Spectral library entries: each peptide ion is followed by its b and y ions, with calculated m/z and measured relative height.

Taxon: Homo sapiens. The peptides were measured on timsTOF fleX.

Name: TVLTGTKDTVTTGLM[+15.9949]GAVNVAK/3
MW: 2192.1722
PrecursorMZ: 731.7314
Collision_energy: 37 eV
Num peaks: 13
861.459 509 y17++
889.969 230 y18++
917.494 300 b9
918.508 529 y9
940.493 250 y19++
975.529 390 y10
988.522 549 b20++
997.035 999 y20++
1016.562 559 b10
1076.577 460 y11
1117.610 659 b11
1275.679 250 b13
1276.693 280 y13

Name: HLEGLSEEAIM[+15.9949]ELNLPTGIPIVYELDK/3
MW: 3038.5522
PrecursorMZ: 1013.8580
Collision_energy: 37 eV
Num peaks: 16
766.373 273 b7
848.417 217 b15++
879.482 396 y7
895.416 726 b8
896.943 443 b16++
966.453 207 b9
975.977 471 b18++
976.535 999 y8
981.019 226 y17++
1032.520 245 b19++
1073.079 339 y19++
1079.537 141 b10
1089.619 236 y9
1187.122 584 b22++
1344.741 773 y12
1355.615 113 b12

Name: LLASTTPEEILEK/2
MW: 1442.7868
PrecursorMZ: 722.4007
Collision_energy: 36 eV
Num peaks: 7
857.461 999 y7
942.478 567 b9
958.509 728 y8
1055.562 222 b10
1059.557 679 y9
1146.589 148 y10
1217.626 715 y11

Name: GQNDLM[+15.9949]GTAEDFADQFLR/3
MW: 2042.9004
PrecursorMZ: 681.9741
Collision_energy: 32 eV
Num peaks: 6
815.383 933 y14++
896.462 540 y7
904.383 557 b9
1011.489 999 y8
1033.426 180 b10
1148.452 737 b11

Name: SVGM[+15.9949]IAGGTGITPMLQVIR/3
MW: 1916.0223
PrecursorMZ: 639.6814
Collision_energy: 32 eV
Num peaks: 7
689.329 162 b8
790.376 999 b9
847.398 649 b10
856.507 312 y7
957.555 262 y8
960.482 275 b11
1061.530 137 b12